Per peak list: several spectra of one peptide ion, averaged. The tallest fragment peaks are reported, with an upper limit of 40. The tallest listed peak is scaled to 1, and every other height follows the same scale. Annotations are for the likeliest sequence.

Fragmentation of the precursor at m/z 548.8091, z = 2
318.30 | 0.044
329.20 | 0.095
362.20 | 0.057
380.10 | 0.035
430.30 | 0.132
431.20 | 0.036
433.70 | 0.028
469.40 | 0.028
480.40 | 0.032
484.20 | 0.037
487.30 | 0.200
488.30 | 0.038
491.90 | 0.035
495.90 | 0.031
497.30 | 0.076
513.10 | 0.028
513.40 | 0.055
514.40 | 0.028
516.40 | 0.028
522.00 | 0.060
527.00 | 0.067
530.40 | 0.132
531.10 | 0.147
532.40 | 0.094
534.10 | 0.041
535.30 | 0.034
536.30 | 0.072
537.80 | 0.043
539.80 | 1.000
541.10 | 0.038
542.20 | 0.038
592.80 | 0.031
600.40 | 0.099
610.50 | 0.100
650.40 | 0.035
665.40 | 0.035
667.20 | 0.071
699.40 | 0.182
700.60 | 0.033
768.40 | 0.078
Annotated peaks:
539.80	prec-H2O++
487.30	y5
699.40	y7
430.30	y4
610.50	b6
600.40	y6
329.20	y3
768.40	b8
497.30	b5
488.30	y5 13C
431.20	y4 13C
650.40	b7-NH3
700.60	y7 13C
Sequence: NPSVVIGTPGR
Estimated probability: 0.99
Also possible: none
Molecular formula: C47H81N15O15
Cleavages seen: 5 of 10
Protein: ATP-dependent rRNA helicase spb4 (spb4, O74764)
Taxon: Schizosaccharomyces pombe

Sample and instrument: The sample was sourced from Schizosaccharomyces pombe. Method used for fragmentation: CID. MS2 resolution: low (0.5 m/z tolerance).